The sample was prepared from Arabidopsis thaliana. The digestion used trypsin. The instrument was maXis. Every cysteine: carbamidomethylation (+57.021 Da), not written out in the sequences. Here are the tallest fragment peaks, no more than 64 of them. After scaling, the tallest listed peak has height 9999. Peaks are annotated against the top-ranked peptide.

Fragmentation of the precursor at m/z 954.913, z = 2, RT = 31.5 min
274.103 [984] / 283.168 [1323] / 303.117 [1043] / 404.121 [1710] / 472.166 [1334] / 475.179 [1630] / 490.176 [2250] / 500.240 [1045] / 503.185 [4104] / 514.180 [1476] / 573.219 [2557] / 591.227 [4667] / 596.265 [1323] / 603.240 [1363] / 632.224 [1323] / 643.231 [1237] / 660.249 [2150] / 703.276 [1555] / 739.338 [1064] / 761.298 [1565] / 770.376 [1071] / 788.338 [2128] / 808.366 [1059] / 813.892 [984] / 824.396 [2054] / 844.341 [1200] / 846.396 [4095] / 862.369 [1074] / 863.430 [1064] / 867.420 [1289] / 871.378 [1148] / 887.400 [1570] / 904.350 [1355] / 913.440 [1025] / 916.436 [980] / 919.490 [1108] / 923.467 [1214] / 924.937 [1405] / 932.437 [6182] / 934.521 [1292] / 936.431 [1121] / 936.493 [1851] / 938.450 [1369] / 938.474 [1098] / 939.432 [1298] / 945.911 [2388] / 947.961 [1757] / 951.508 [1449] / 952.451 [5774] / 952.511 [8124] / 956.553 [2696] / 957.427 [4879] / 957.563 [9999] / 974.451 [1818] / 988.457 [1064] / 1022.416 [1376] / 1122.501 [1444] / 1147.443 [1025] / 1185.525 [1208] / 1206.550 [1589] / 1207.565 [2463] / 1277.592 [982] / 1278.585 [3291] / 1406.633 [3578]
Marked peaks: 503.185 [b4], 1406.633 [y13], 945.911 [precursor-H2O²⁺], 788.338 [y7], 404.121 [b3], 1206.550 [y11], 887.400 [y8], 703.276 [b6], 1022.416 [b9], 632.224 [b5], 808.366 [y15-H2O²⁺], 500.240 [y4], 1277.592 [y12]
Proposed peptides:
1. DCQVEAGYVVCAGSEHK [very likely]
Mods: only the fixed ones | Elemental formula: C78H121N23O29S2 | Calculated monoisotopic mass: 1907.8142 Da | Intensity explained: 18% | Backbone bonds with an ion: 7 of 16 | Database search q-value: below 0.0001 | Precursor neutral mass: 1907.811 Da